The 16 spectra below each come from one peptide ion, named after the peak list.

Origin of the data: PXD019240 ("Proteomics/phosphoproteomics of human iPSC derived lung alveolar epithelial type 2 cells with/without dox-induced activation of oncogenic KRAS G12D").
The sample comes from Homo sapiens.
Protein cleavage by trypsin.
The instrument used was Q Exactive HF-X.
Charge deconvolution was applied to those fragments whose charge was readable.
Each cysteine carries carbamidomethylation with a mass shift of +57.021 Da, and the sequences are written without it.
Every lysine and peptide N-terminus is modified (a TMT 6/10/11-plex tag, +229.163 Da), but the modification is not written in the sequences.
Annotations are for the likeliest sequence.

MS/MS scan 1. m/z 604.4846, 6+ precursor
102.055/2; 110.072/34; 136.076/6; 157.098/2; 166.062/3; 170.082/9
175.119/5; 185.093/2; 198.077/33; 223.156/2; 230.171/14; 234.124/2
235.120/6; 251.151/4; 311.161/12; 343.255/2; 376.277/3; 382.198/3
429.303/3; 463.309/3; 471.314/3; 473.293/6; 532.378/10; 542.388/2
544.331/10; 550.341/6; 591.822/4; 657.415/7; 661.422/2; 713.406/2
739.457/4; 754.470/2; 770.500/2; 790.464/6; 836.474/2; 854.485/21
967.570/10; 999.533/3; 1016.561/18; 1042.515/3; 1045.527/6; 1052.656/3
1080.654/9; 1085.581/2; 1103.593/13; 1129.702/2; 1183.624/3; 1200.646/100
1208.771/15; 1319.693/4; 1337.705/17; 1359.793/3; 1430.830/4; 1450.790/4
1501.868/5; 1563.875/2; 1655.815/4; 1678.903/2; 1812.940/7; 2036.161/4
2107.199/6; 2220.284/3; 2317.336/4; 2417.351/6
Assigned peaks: y1 = 376.277, y2 = 463.309, y3 = 550.341, y4 = 713.406, b1 = 343.255, b2 = 471.314, b4 = 657.415, b8 = 1359.793, b9 = 1430.830, b10 = 1501.868, y2-H2O(2+) = 223.156, a3 = 542.388, immonium E = 102.055, immonium Y = 136.076, cleaved tag = 230.171
Peptide candidates:
#1 IQVSSEKEAAPDAGAEPITADSDPAYSSK (confidence 90%)

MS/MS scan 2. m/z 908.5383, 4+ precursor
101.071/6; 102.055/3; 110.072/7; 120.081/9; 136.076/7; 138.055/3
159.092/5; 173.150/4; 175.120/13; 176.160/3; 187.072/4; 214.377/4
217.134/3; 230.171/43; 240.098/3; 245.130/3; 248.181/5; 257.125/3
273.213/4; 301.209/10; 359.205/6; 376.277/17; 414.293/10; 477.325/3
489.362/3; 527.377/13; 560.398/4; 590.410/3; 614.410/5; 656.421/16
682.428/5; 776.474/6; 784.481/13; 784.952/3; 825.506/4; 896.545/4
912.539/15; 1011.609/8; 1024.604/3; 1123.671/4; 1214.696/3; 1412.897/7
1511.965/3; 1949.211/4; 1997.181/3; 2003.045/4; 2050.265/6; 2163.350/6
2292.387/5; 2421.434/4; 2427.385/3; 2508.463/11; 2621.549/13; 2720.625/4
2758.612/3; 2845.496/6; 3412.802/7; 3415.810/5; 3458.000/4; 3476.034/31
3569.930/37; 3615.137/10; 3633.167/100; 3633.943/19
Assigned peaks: y1 = 376.277, y2 = 489.362, y3 = 560.398, y5 = 776.474, b1 = 301.209, b2 = 414.293, b3 = 527.377, b4 = 656.421, b5 = 784.481, b6 = 912.539, b7 = 1011.609, a1 = 273.213, immonium Q = 101.071, immonium E = 102.055, cleaved tag = 230.171
Peptide candidates:
#1 AILEQQVLSEELTTKKEQVSEAIK (confidence 90%)

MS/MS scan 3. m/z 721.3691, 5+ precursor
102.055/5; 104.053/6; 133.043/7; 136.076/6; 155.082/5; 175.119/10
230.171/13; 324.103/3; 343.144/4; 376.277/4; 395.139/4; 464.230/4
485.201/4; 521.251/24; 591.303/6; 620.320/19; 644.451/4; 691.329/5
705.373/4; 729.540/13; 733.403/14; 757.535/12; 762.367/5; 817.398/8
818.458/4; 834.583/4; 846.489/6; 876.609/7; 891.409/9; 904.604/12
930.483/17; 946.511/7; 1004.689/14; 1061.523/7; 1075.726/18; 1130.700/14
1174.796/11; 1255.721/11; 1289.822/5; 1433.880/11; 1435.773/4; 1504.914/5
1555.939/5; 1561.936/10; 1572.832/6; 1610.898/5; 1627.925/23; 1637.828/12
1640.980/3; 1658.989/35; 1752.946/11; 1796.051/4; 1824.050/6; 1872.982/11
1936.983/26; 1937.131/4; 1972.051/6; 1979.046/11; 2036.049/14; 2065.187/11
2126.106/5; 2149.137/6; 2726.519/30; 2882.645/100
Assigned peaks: y1 = 376.277, y3 = 834.583, y5 = 1004.689, y6 = 1075.726, y7 = 1174.796, y8 = 1289.822, y10 = 1433.880, y11 = 1504.914, y12 = 1561.936, y13 = 1658.989, b3 = 591.303, b5 = 817.398, b6 = 930.483, b7 = 1061.523, y13-H2O = 1640.980, internal-CAY = 395.139, internal-PGAGSD = 485.201, immonium E = 102.055, immonium M = 104.053, immonium C(cam) = 133.043, immonium Y = 136.076, cleaved tag = 230.171
Peptide candidates:
#1 MTEEPLMCAYCVTEPGAGSDVAGIKTK (confidence 99%)

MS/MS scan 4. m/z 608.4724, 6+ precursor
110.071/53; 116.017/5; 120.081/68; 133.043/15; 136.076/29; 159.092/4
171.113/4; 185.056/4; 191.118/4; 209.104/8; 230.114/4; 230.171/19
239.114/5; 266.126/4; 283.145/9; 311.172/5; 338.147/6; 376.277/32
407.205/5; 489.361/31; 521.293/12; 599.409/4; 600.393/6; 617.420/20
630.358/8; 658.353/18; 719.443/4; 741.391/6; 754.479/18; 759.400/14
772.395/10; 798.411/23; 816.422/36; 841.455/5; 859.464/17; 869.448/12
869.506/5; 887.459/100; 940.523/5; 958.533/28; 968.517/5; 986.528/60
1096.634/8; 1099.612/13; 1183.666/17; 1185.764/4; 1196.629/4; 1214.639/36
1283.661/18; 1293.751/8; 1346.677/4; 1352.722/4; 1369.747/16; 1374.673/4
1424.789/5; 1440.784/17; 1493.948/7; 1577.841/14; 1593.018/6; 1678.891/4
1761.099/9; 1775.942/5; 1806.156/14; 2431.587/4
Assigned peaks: y1 = 376.277, y2 = 489.361, y3 = 617.420, y4 = 754.479, y5 = 869.506, y8 = 1096.634, y9 = 1183.666, y10 = 1369.747, y11 = 1440.784, y12 = 1577.841, y13 = 1678.891, y14 = 1775.942, b2 = 521.293, b3 = 658.353, b4 = 759.400, b5 = 816.422, b6 = 887.459, b7 = 986.528, b8 = 1099.612, b9 = 1214.639, b10 = 1374.673, y3-H2O = 599.409, y3-NH3 = 600.393, y10-NH3 = 1352.722, b4-H2O = 741.391, b5-H2O = 798.411, b6-H2O = 869.448, b7-H2O = 968.517, b9-H2O = 1196.629, a3 = 630.358, a6 = 859.464, a7 = 958.533, a10 = 1346.677, internal-AV = 171.113, internal-HA = 209.104, internal-TGA = 230.114, internal-HT = 239.114, internal-QH = 266.126, internal-PTHA = 407.205, immonium H = 110.071, immonium F = 120.081, immonium C(cam) = 133.043, immonium Y = 136.076, immonium W = 159.092, cleaved tag = 230.171
Peptide candidates:
#1 YQHTGAVLDCAFYDPTHAWSGGLDHQLK (confidence 99%)

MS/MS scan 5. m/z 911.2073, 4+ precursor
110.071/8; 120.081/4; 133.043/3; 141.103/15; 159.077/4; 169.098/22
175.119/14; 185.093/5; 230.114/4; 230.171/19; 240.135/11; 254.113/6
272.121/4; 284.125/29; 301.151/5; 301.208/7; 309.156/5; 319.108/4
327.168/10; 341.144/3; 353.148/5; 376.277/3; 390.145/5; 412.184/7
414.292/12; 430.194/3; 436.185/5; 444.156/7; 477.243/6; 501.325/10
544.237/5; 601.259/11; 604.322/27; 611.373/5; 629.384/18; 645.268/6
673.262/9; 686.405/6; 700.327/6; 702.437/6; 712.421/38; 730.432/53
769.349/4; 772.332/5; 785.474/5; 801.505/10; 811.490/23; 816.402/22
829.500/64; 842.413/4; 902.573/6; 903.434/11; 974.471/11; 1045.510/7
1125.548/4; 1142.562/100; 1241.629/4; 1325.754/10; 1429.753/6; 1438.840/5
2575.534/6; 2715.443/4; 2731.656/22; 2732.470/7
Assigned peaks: y1 = 175.119, y5 = 604.322, y7 = 816.402, y8 = 903.434, y9 = 974.471, y10 = 1045.510, y11 = 1142.562, y12 = 1241.629, b1 = 301.208, b2 = 414.292, b3 = 501.325, b4 = 629.384, b5 = 730.432, b6 = 829.500, b13 = 1429.753, b4-H2O = 611.373, b5-H2O = 712.421, b6-H2O = 811.490, a5 = 702.437, a6 = 801.505, internal-PA-CO = 141.103, internal-GT = 159.077, internal-PA = 169.098, internal-PS = 185.093, internal-QT = 230.114, internal-PAA = 240.135, internal-PSS-H2O = 254.113, internal-PSS = 272.121, internal-PAD = 284.125, internal-CTG = 319.108, internal-PAAS = 327.168, internal-CTGA = 390.145, internal-PSSGT = 430.194, internal-PADC = 444.156, internal-PSSGTN = 544.237, immonium C(cam) = 133.043, cleaved tag = 230.171
Peptide candidates:
#1 ALSQTVPSSGTNGVSLPADCTGAVPAASPDTAAWR (confidence 90%)

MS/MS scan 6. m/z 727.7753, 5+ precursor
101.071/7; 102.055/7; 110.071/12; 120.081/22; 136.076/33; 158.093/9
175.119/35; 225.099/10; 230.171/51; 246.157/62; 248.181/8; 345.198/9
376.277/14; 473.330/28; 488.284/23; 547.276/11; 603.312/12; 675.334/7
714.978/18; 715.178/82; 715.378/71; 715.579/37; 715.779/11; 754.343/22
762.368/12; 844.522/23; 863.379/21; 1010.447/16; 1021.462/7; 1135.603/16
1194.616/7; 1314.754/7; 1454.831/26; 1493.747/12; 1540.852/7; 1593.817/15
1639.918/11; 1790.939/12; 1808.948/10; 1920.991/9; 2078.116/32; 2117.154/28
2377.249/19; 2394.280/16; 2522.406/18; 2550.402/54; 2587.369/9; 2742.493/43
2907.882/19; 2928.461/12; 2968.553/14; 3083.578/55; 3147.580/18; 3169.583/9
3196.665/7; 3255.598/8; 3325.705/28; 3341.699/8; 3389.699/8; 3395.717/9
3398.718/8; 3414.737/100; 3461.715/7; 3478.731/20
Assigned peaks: y1 = 175.119, y2 = 246.157, y4 = 488.284, y5 = 603.312, b1 = 345.198, b3 = 547.276, b4 = 675.334, b5 = 762.368, b8 = 1194.616, b14 = 2078.116, b16 = 2550.402, b21 = 3147.580, b23 = 3389.699, y1-NH3 = 158.093, y9-CH4SO = 1021.462, y11-CH4SO = 1493.747, y17-CH4SO = 2377.249, b20-CH4SO = 2968.553, b21-CH4SO = 3083.578, b22-CH4SO = 3196.665, b23-CH4SO = 3325.705, a16 = 2522.406, parent-CH4SO(5+) = 714.978, immonium Q = 101.071, immonium E = 102.055, immonium Y = 136.076, cleaved tag = 230.171
Peptide candidates:
#1 DMAQSIYRPSKNLDKDM[Oxidation]YGDDLEAR (confidence 90%)

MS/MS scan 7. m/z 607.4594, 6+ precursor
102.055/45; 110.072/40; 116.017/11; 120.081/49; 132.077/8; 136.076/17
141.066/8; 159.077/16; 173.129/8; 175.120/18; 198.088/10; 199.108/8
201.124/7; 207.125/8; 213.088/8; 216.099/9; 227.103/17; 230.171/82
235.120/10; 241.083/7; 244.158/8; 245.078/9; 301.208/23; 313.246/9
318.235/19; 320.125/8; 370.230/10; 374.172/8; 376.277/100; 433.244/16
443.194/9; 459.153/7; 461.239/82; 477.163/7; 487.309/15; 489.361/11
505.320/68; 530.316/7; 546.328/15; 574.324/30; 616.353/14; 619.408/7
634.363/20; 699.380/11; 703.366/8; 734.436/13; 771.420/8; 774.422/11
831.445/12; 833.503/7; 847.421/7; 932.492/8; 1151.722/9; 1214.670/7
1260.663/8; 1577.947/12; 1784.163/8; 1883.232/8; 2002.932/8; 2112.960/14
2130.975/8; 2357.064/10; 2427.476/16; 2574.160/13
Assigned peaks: y1 = 376.277, y2 = 505.320, y3 = 634.363, b1 = 301.208, b2 = 461.239, b3 = 574.324, b4 = 703.366, b6 = 847.421, b17 = 2130.975, b19 = 2357.064, y2-H2O = 487.309, y2-H2O(2+) = 244.158, y3-H2O = 616.353, y5-H2O = 774.422, y6-H2O = 831.445, y7-H2O = 932.492, b17-H2O = 2112.960, b21-NH3 = 2574.160, a2 = 433.244, a3 = 546.328, internal-SA-H2O = 141.066, internal-SA = 159.077, internal-SI-CO = 173.129, internal-TGG-H2O = 198.088, internal-TP = 199.108, internal-SI = 201.124, internal-PH-CO = 207.125, internal-TGG = 216.099, internal-PE = 227.103, internal-PH = 235.120, internal-PEF = 374.172, immonium E = 102.055, immonium H = 110.072, immonium F = 120.081, cleaved tag = 230.171
Peptide candidates:
#1 ACLEGSINEHSAHCPHTPEFSVTGGTEEK (confidence 90%)

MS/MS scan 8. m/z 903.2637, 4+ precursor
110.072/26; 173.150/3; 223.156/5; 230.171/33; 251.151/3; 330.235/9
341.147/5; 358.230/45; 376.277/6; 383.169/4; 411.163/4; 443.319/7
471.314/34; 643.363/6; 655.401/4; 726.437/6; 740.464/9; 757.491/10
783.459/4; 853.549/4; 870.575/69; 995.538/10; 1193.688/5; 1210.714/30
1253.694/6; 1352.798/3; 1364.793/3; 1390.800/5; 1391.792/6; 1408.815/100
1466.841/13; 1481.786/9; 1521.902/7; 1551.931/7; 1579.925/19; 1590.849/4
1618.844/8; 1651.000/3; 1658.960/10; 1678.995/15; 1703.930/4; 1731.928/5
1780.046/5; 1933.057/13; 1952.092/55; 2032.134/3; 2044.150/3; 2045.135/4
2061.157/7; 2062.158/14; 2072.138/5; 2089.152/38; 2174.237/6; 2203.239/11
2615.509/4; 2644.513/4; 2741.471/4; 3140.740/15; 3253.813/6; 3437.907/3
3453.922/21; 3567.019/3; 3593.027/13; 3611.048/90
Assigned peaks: y1 = 376.277, y4 = 757.491, y5 = 870.575, y8 = 1210.714, y10 = 1408.815, y11 = 1521.902, y12 = 1658.960, y19 = 2615.509, b1 = 358.230, b2 = 471.314, b4 = 655.401, b5 = 726.437, b6 = 783.459, b8 = 995.538, b9 = 1352.798, b10 = 1466.841, b11 = 1579.925, b12 = 1678.995, b13 = 1780.046, b15 = 1952.092, b16 = 2089.152, y4-NH3 = 740.464, y5-NH3 = 853.549, y8-NH3 = 1193.688, y10-H2O = 1390.800, y10-NH3 = 1391.792, b16-NH3 = 2072.138, a1 = 330.235, a2 = 443.319, a11 = 1551.931, a12 = 1651.000, a16 = 2061.157, internal-HI-CO = 223.156, internal-HI = 251.151, internal-PQD = 341.147, internal-TGDH = 411.163, immonium H = 110.072, cleaved tag = 230.171, a16+i = 2062.158
Peptide candidates:
#1 QLPSAGPDKNLVTGDHIPTPQDLPQRK (confidence 99%)

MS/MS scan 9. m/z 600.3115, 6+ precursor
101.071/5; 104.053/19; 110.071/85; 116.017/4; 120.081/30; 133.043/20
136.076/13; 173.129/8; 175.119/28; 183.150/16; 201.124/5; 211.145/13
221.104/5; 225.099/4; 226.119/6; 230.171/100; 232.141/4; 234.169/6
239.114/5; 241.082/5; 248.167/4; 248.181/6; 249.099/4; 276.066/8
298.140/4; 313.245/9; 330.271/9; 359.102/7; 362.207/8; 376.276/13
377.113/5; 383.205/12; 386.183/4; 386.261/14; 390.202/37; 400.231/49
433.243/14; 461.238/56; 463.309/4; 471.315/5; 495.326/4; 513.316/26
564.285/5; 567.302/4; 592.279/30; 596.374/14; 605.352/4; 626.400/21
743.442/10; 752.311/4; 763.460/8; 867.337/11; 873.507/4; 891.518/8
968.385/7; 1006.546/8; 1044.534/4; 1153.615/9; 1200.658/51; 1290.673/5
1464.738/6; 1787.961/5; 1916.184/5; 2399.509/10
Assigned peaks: y1 = 175.119, y3 = 400.231, y4 = 513.316, y5 = 626.400, y6 = 763.460, y7 = 891.518, y8 = 1006.546, y9 = 1153.615, y10 = 1290.673, y12 = 1464.738, y15 = 1787.961, b1 = 390.202, b2 = 461.238, b3 = 592.279, b4 = 752.311, b5 = 867.337, b6 = 968.385, y3-NH3 = 383.205, a1 = 362.207, a2 = 433.243, internal-TV-CO = 173.129, internal-PL-CO = 183.150, internal-TV = 201.124, internal-PL = 211.145, internal-TH-H2O = 221.104, internal-SH = 225.099, internal-PQ = 226.119, internal-TH = 239.114, internal-CD = 276.066, internal-CDT-H2O = 359.102, internal-CDT = 377.113, internal-FTH = 386.183, internal-HK = 495.326, internal-THK = 596.374, internal-FTHK = 743.442, immonium Q = 101.071, immonium M = 104.053, immonium H = 110.071, immonium F = 120.081, immonium C(cam) = 133.043, cleaved tag = 230.171
Peptide candidates:
#1 CAMCDTVFTHKPLLSSHFDQHLLPQR (confidence 99%)

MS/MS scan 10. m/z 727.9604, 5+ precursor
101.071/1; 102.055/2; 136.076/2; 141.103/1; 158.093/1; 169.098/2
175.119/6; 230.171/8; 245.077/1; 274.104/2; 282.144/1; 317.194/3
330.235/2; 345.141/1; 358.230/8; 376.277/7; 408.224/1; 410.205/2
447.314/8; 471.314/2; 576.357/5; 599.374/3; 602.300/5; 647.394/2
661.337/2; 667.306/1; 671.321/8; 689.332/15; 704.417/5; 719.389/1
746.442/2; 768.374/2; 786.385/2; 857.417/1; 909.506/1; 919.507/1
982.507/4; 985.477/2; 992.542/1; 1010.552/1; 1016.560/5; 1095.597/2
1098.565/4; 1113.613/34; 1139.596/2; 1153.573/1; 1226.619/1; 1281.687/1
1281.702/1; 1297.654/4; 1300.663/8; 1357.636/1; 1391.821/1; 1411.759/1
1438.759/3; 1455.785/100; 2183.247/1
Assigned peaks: y1 = 376.277, y2 = 447.314, y3 = 576.357, y4 = 647.394, y5 = 704.417, y7 = 919.507, y8 = 1016.560, y9 = 1113.613, y11 = 1281.702, b4 = 602.300, b5 = 689.332, b6 = 786.385, b8 = 982.507, b10 = 1153.573, y6-NH3(2+) = 408.224, y9-H2O = 1095.597, b5-H2O = 671.321, b6-H2O = 768.374, a5 = 661.337, internal-GES = 274.104, internal-SPP = 282.144, internal-ATGD = 345.141, internal-PPSQ = 410.205, immonium Q = 101.071, immonium E = 102.055, cleaved tag = 230.171
Peptide candidates:
#1 GEGESPPVNGTDEAAGATGDAIEPAPPSQGAEAK (confidence 90%)

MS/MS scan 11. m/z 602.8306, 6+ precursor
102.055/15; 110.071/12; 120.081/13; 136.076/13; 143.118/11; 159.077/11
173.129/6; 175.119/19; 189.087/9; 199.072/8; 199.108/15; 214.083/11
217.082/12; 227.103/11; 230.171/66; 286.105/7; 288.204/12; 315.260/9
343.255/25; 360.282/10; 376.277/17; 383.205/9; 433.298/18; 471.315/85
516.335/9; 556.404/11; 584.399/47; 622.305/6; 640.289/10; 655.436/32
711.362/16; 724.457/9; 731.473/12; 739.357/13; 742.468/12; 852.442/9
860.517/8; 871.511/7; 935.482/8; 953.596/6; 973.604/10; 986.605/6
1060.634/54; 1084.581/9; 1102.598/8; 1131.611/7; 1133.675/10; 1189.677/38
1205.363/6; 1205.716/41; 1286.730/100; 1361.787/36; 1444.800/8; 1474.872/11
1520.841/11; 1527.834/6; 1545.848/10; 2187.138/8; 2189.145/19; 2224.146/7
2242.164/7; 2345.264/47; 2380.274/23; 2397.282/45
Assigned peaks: y1 = 175.119, y4 = 731.473, y5 = 860.517, y6 = 973.604, y7 = 1060.634, y8 = 1189.677, y9 = 1286.730, y11 = 1444.800, y12 = 1545.848, y19 = 2397.282, b1 = 343.255, b2 = 471.315, b3 = 584.399, b4 = 655.436, b5 = 742.468, b6 = 871.511, b9 = 1102.598, b18(2+) = 1084.581, y12-H2O = 1527.834, y19-NH3 = 2380.274, b5-H2O = 724.457, a1 = 315.260, a3 = 556.404, internal-AS = 159.077, internal-SE-CO = 189.087, internal-SE-H2O = 199.072, internal-TP = 199.108, internal-SE = 217.082, internal-PE = 227.103, internal-PER = 383.205, internal-PERPC = 640.289, internal-PERPCV = 739.357, immonium E = 102.055, cleaved tag = 230.171
Peptide candidates:
#1 IQIASESSGIPERPCVLTGTPESIEQAKR (confidence 99%)

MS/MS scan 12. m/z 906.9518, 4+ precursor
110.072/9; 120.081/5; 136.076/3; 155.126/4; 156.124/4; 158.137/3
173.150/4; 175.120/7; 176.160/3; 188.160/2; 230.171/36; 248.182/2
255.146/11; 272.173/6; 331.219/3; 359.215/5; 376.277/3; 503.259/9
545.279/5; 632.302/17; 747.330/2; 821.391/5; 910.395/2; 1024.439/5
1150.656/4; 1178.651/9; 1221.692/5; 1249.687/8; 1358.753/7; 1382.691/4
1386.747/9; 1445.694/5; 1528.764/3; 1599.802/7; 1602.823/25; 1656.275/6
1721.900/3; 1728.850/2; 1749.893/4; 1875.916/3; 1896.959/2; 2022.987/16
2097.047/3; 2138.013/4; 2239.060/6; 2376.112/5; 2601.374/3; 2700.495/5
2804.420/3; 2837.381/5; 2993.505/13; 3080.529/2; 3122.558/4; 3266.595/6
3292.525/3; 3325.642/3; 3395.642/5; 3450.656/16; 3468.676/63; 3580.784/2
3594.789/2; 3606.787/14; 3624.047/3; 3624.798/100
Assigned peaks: y1 = 175.120, y2 = 272.173, y5 = 503.259, y6 = 632.302, y7 = 747.330, y8 = 910.395, y9 = 1024.439, y11 = 1528.764, y12 = 1599.802, y13 = 1728.850, y14 = 1875.916, y15 = 2022.987, y16 = 2138.013, y17 = 2239.060, y18 = 2376.112, y20 = 2804.420, y22 = 3080.529, b1 = 359.215, b3 = 545.279, b5 = 821.391, b6 = 1178.651, b7 = 1249.687, b8 = 1386.747, b10 = 1602.823, b11 = 1749.893, b12 = 1896.959, b14 = 2097.047, b16 = 2601.374, b19 = 2993.505, b20 = 3122.558, b22 = 3266.595, y2-NH3 = 255.146, a1 = 331.219, a6 = 1150.656, a7 = 1221.692, a8 = 1358.753, a11 = 1721.900, parent = 3624.798, immonium H = 110.072, immonium F = 120.081, immonium Y = 136.076, cleaved tag = 230.171
Peptide candidates:
#1 EGEFEKAHTDFFEAFKNYDESGSPR (confidence 99%)

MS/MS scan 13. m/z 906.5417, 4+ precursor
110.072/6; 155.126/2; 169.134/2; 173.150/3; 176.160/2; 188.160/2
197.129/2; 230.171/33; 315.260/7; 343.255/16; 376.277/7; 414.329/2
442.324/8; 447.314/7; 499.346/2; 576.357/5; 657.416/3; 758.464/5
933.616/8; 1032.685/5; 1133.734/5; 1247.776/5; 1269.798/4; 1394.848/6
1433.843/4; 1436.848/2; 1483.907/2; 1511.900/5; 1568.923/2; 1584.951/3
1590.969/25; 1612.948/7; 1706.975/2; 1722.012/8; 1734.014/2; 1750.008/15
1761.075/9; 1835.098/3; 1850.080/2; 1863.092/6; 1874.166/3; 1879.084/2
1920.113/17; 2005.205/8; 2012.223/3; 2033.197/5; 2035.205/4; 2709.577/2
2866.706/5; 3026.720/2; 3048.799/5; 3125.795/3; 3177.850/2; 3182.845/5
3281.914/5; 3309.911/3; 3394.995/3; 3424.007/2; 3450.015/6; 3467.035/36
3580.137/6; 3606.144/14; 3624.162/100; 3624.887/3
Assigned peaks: y1 = 376.277, y2 = 447.314, y3 = 576.357, y4 = 933.616, y5 = 1032.685, y6 = 1133.734, y7 = 1247.776, y8 = 1394.848, y10 = 1590.969, y12 = 1761.075, y13 = 1874.166, b1 = 343.255, b2 = 442.324, b3 = 499.346, b5 = 657.416, b6 = 758.464, b9 = 1269.798, b12 = 1511.900, b13 = 1612.948, b14 = 1750.008, b15 = 1863.092, b16 = 1920.113, b17 = 2033.197, a1 = 315.260, a2 = 414.329, a12 = 1483.907, a13 = 1584.951, a14 = 1722.012, a15 = 1835.098, a17 = 2005.205, internal-PV-CO = 169.134, internal-PV = 197.129, immonium H = 110.072, cleaved tag = 230.171
Peptide candidates:
#1 LVGGTTPGKGGQTHLGLPVFNTVKEAK (confidence 99%)

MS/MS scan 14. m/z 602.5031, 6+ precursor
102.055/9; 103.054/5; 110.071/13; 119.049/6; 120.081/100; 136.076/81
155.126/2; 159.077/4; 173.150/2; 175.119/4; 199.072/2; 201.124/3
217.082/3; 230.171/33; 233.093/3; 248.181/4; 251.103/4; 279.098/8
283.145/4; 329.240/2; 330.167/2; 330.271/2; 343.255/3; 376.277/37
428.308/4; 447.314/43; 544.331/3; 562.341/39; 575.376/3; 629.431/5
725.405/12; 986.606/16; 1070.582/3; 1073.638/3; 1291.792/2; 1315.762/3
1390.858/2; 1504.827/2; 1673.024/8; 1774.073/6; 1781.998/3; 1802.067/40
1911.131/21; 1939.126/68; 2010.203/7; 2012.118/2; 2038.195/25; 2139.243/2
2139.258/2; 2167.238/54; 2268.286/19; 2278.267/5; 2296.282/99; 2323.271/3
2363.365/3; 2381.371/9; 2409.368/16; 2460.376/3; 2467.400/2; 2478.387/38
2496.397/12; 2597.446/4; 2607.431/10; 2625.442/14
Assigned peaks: y1 = 376.277, y2 = 447.314, y3 = 562.341, y4 = 725.405, b1 = 343.255, b5 = 986.606, b6 = 1073.638, b8 = 1315.762, b9 = 1673.024, b10 = 1802.067, b11 = 1939.126, b12 = 2038.195, b13 = 2167.238, b14 = 2296.282, b15 = 2409.368, b16 = 2496.397, b17 = 2625.442, y3-H2O = 544.331, b14-H2O = 2278.267, b16-H2O = 2478.387, b17-H2O = 2607.431, a10 = 1774.073, a11 = 1911.131, a12 = 2010.203, a13 = 2139.243, a14 = 2268.286, a15 = 2381.371, a17 = 2597.446, internal-SE-H2O = 199.072, internal-SI = 201.124, internal-SE = 217.082, internal-YD-CO = 251.103, internal-YD = 279.098, internal-SIE = 330.167, immonium E = 102.055, immonium H = 110.071, immonium F = 120.081, immonium Y = 136.076, cleaved tag = 230.171
Peptide candidates:
#1 INGKDSIEKEHVEEISELFYDAK (confidence 99%)

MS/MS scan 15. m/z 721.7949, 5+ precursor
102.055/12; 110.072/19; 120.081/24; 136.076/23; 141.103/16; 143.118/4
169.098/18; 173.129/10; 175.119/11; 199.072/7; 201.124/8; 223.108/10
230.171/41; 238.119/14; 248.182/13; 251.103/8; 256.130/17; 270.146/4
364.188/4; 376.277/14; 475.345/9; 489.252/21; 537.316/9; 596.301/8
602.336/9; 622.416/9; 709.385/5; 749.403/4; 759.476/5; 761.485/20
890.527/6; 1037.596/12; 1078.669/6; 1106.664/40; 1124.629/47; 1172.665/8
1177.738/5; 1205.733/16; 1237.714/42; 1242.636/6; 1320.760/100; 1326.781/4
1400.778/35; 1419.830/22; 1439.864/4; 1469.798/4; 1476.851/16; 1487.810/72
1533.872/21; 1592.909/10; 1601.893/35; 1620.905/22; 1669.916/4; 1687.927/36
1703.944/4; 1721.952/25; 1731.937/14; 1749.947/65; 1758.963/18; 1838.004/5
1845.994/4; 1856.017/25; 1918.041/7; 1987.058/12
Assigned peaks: y1 = 175.119, y5 = 761.485, y6 = 890.527, y7 = 1037.596, y8 = 1124.629, y9 = 1237.714, y10 = 1400.778, y11 = 1487.810, y13 = 1687.927, y14 = 1758.963, y15 = 1856.017, b3 = 489.252, b4 = 602.336, b5 = 749.403, b6 = 1106.664, b7 = 1205.733, b8 = 1320.760, b9 = 1419.830, b10 = 1476.851, b11 = 1533.872, b12 = 1620.905, b13 = 1749.947, b15 = 1918.041, y11-H2O = 1469.798, y13-H2O = 1669.916, y15-H2O = 1838.004, b13-H2O = 1731.937, b16-H2O = 1987.058, a6 = 1078.669, a7 = 1177.738, a12 = 1592.909, a13 = 1721.952, internal-PA-CO = 141.103, internal-PA = 169.098, internal-SL-CO = 173.129, internal-SL = 201.124, internal-SY-CO = 223.108, internal-PAS-H2O = 238.119, internal-SY = 251.103, internal-PAS = 256.130, internal-LSY = 364.188, immonium E = 102.055, immonium F = 120.081, immonium Y = 136.076, cleaved tag = 230.171
Peptide candidates:
#1 SGDIFKVDVGGSEPASLSYLSFEGATKR (confidence 99%)

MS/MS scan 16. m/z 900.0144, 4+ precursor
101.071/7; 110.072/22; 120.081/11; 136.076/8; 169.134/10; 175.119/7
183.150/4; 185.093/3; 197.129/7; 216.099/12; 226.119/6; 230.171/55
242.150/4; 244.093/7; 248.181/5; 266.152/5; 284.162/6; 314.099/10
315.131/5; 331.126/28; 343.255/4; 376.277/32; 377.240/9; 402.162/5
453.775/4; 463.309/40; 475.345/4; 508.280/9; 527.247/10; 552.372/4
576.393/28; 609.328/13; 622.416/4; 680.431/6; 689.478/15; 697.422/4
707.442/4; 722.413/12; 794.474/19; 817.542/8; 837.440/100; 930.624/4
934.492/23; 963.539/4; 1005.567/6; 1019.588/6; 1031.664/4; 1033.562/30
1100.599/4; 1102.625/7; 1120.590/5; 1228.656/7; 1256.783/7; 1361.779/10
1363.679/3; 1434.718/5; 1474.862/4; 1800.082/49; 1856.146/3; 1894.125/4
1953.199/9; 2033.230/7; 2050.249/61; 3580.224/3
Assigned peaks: y1 = 376.277, y2 = 463.309, y3 = 576.393, y4 = 689.478, y5 = 817.542, y6 = 930.624, y7 = 1031.664, y9 = 1256.783, y12 = 1856.146, y13 = 1953.199, y14 = 2050.249, b1 = 377.240, b2 = 508.280, b3 = 609.328, b4 = 722.413, b5 = 837.440, b6 = 934.492, b7 = 1033.562, b8 = 1120.590, b10 = 1363.679, b11 = 1434.718, y14-NH3 = 2033.230, a7 = 1005.567, internal-PV-CO = 169.134, internal-PV = 197.129, internal-SQ = 216.099, internal-PQ = 226.119, internal-LQ = 242.150, internal-QD = 244.093, internal-PVS-H2O = 266.152, internal-PVS = 284.162, internal-QDA = 315.131, internal-SQD = 331.126, internal-SQDA = 402.162, internal-PVSQD = 527.247, internal-PPK = 552.372, internal-PPKQ = 680.431, internal-PKQN = 697.422, internal-PPKQN = 794.474, immonium Q = 101.071, immonium F = 120.081, cleaved tag = 230.171
Peptide candidates:
#1 FMTLDPVSQDALPPKQNPQTLQLISK (confidence 99%)